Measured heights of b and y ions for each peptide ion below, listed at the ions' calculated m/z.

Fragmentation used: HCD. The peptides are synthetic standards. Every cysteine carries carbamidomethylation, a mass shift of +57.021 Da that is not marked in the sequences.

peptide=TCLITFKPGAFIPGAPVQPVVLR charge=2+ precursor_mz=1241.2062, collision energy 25
- {1617.948, 100%} "y16"
- {1132.684, 61%} "y11"
- {736.370, 26%} "b6"
- {375.170, 25%} "b3"
- {1349.729, 24%} "b12"
- {488.254, 19%} "b4"
- {873.525, 16%} "y17^2"
- {864.465, 16%} "b7"
- {589.301, 16%} "b5"
- {907.572, 15%} "y8"
- {997.583, 12%} "y19^2"
- {262.086, 10%} "b2"
- {1245.768, 9%} "y12"
- {583.393, 8%} "y5"
- {1392.836, 7%} "y13"
- {175.119, 7%} "y1"
- {1574.840, 6%} "b15"
- {1089.576, 6%} "b10"
- {1746.042, 5%} "y17"
- {1520.895, 5%} "y15"
- {1236.645, 5%} "b11"
- {947.059, 4%} "y18^2"
- {961.518, 4%} "b8"
- {711.451, 3%} "y6"
- {1994.159, 3%} "y19"
- {1035.631, 3%} "y10"
- {1893.111, 3%} "y18"
- {1463.873, 2%} "y14"
- {809.477, 2%} "y16^2"
- {1054.125, 2%} "y20^2"

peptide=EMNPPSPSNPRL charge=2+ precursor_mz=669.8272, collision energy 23
- {482.764, 100%} "y9^2"
- {964.521, 24%} "y9"
- {867.468, 20%} "y8"
- {683.383, 18%} "y6"
- {539.786, 14%} "y10^2"
- {1078.564, 12%} "y10"
- {375.133, 8%} "b3"
- {385.256, 7%} "y3"
- {261.090, 6%} "b2"
- {656.271, 3%} "b6"
- {770.416, 3%} "y7"
- {434.238, 3%} "y8^2"
- {472.186, 2%} "b4"
- {499.299, 2%} "y4"

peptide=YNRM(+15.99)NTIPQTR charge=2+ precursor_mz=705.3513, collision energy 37
- {501.278, 100%} "y4"
- {175.119, 71%} "y1"
- {829.453, 39%} "y7"
- {434.215, 25%} "b3"
- {614.362, 24%} "y5"
- {909.425, 22%} "b7"
- {278.114, 15%} "b2"
- {715.410, 9%} "y6"
- {276.167, 8%} "y2"

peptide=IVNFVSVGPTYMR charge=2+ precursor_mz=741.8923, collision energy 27
- {910.445, 100%} "y8"
- {724.345, 80%} "y6"
- {823.413, 42%} "y7"
- {1009.514, 41%} "y9"
- {327.203, 33%} "b3"
- {474.271, 29%} "b4"
- {1270.625, 26%} "y11"
- {213.160, 17%} "b2"
- {667.323, 15%} "y5"
- {1156.582, 13%} "y10"
- {573.340, 7%} "b5"
- {660.372, 6%} "b6"
- {175.119, 5%} "y1"
- {306.159, 3%} "y2"
- {759.440, 2%} "b7"
- {469.223, 2%} "y3"
- {1369.693, 2%} "y12"
- {685.350, 1%} "y12^2"
- {635.816, 1%} "y11^2"

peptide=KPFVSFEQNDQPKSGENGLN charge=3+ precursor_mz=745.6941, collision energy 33
- {133.061, 100%} "y1"
- {226.155, 43%} "b2"
- {835.435, 35%} "b7"
- {472.292, 32%} "b4"
- {995.469, 28%} "b18^2"
- {706.392, 24%} "b6"
- {1192.563, 21%} "b10"
- {1320.622, 19%} "b11"
- {909.936, 17%} "b16^2"
- {559.324, 15%} "b5"
- {963.493, 15%} "b8"
- {915.453, 12%} "y9"
- {373.223, 11%} "b3"
- {596.785, 11%} "b10^2"
- {539.272, 9%} "b9^2"
- {246.145, 6%} "y2"

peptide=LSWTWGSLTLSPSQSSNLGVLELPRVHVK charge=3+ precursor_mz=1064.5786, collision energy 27
- {1259.703, 100%} "y24^2"
- {980.552, 93%} "y18^2"
- {1024.068, 91%} "y19^2"
- {1131.134, 66%} "y21^2"
- {1352.743, 39%} "y25^2"
- {1080.610, 38%} "y20^2"
- {1231.192, 29%} "y23^2"
- {1187.676, 28%} "y22^2"
- {1032.515, 25%} "b9"
- {1403.266, 24%} "y26^2"
- {735.462, 19%} "y6"
- {1232.631, 14%} "b11"
- {488.250, 13%} "b4"
- {201.123, 11%} "b2"
- {1090.673, 11%} "y9"
- {387.203, 10%} "b3"
- {731.351, 10%} "b6"
- {674.330, 10%} "b5"
- {931.467, 9%} "b8"
- {818.383, 8%} "b7"
- {147.113, 8%} "y1"

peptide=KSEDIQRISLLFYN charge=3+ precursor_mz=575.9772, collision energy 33
- {133.061, 100%} "y1"
- {642.370, 54%} "b11^2"
- {585.828, 39%} "b10^2"
- {296.124, 31%} "y2"
- {715.904, 27%} "b12^2"
- {529.285, 14%} "b9^2"
- {577.322, 9%} "y9^2"
- {633.864, 6%} "y10^2"
- {797.435, 4%} "b13^2"
- {460.204, 3%} "b4"
- {1283.732, 3%} "b11"
- {485.769, 3%} "b8^2"
- {1170.648, 3%} "b10"
- {429.227, 3%} "b7^2"
- {443.193, 2%} "y3"
- {216.134, 2%} "b2"
- {857.448, 2%} "b7"
- {970.532, 1%} "b8"
- {573.288, 1%} "b5"
- {345.177, 1%} "b3"
- {1057.564, 1%} "b9"
- {1430.800, 1%} "b12"
- {1266.720, 1%} "y10"

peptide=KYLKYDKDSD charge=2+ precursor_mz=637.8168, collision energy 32
- {983.468, 100%} "y8"
- {870.384, 83%} "y7"
- {1146.531, 71%} "y9"
- {742.289, 70%} "y6"
- {579.226, 62%} "y5"
- {405.250, 55%} "b3"
- {571.298, 47%} "b9^2"
- {221.077, 47%} "y2"
- {464.199, 43%} "y4"
- {533.345, 40%} "b4"
- {527.782, 34%} "b8^2"
- {573.769, 33%} "y9^2"
- {292.166, 25%} "b2"

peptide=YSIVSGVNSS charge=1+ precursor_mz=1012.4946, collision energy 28
- {550.247, 100%} "y6"
- {364.187, 87%} "b3"
- {607.309, 74%} "b6"
- {307.125, 66%} "y3"
- {706.377, 59%} "b7"
- {649.315, 48%} "y7"
- {251.103, 38%} "b2"
- {907.452, 29%} "b9"
- {820.420, 22%} "b8"
- {406.193, 17%} "y4"
- {762.399, 11%} "y8"
- {193.082, 6%} "y2"

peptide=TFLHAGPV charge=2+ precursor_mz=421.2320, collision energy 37
- {215.139, 100%} "y2"
- {480.257, 33%} "y5"
- {249.123, 25%} "b2"
- {627.325, 21%} "b6"
- {593.341, 14%} "y6"
- {499.266, 14%} "b4"
- {272.160, 14%} "y3"
- {343.198, 9%} "y4"
- {570.303, 7%} "b5"
- {250.137, 4%} "b4^2"
- {740.409, 3%} "y7"
- {314.166, 2%} "b6^2"
- {118.086, 1%} "y1"
- {285.655, 1%} "b5^2"

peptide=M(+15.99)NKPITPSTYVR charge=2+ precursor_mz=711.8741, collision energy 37
- {1033.568, 100%} "y9"
- {722.383, 21%} "y6"
- {823.431, 13%} "y7"
- {262.086, 13%} "b2"
- {175.119, 9%} "y1"
- {936.515, 8%} "y8"
- {1161.663, 3%} "y10"
- {390.181, 3%} "b3"
- {581.335, 2%} "y10^2"
- {517.287, 2%} "y9^2"
- {437.251, 2%} "y3"
- {625.330, 2%} "y5"
- {274.187, 1%} "y2"
- {538.298, 1%} "y4"
- {361.695, 1%} "y6^2"
- {701.365, 1%} "b6"
- {1275.706, 1%} "y11"

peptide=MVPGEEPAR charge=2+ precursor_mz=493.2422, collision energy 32
- {378.188, 100%} "y7^2"
- {755.368, 53%} "y7"
- {658.315, 37%} "y6"
- {343.209, 13%} "y3"
- {601.294, 10%} "y5"
- {472.251, 7%} "y4"
- {231.116, 6%} "b2"
- {175.119, 4%} "y1"
- {427.722, 1%} "y8^2"

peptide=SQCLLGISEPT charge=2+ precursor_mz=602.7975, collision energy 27
- {217.118, 100%} "y2"
- {602.297, 31%} "b5"
- {603.298, 16%} "y6"
- {489.213, 7%} "b4"
- {772.402, 7%} "b7"
- {376.129, 6%} "b3"
- {659.318, 5%} "b6"
- {216.098, 4%} "b2"
- {433.193, 3%} "y4"
- {346.161, 3%} "y3"